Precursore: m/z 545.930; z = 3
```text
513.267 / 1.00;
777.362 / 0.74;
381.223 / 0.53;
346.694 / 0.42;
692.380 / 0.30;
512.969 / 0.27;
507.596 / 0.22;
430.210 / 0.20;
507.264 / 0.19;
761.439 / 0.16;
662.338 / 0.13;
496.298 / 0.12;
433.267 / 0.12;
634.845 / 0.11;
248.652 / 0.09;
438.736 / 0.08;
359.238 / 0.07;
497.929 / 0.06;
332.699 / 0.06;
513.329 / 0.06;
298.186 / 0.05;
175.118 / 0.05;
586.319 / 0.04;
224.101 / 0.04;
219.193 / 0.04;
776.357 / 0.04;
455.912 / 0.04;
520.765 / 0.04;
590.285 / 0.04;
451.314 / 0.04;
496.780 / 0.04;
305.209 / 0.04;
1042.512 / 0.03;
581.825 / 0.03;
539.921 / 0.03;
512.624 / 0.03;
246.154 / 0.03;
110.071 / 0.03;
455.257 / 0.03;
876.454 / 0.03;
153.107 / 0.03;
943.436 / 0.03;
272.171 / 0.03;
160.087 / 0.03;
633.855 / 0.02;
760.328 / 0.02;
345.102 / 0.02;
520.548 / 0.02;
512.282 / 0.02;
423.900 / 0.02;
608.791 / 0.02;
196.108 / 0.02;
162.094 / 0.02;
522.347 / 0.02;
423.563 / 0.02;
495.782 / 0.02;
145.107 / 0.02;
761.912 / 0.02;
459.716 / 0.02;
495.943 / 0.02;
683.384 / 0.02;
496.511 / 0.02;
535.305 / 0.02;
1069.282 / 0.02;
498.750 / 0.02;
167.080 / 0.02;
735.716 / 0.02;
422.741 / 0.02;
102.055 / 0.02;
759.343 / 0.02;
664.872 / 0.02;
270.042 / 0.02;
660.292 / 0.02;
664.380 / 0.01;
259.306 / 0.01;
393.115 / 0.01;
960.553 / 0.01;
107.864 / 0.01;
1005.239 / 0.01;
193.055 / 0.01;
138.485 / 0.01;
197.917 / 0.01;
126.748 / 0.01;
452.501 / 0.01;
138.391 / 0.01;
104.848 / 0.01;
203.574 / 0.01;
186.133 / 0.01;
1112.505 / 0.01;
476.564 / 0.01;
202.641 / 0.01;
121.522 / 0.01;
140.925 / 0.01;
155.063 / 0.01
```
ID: [+304.2054]-QNDDPS[+79.9663]VHLAR
Match confidence: high
Mods: an iTRAQ 8-plex tag on the N-terminus and phosphorylation on S6
Calculated monoisotopic mass: 1634.7721 Da
Share of listed intensity explained: 55%
Neutral mass: 1634.768 Da
Residues the ladder does not order: N2-D3, P5-S6
Peak annotations: H immonium = 110.07, y1 = 175.12, y2 = 246.15, y4 2+ = 248.65, y5 2+ = 298.19, whole tag = 305.21, y6-H3PO4 2+ = 332.70, int NDD = 345.10, y3 = 359.24, y7-H3PO4 2+ = 381.22, y7 2+ = 430.21, b1 = 433.27, y8-H3PO4 2+ = 438.74, y4 = 496.30, precursor-H3PO4 3+ = 513.27, precursor-H2O 3+ = 539.92, b8-H3PO4 2+ = 590.29, b3 = 662.34, y6-H3PO4 = 664.38, y7-H3PO4 = 761.44, b4 = 777.36, b6-H3PO4 = 943.44, b7-H3PO4 = 1042.51

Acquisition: Derived from Phaeodactylum tricornutum. The sample: material: cells. The sample was digested using trypsin. Acquired on LTQ Orbitrap Velos.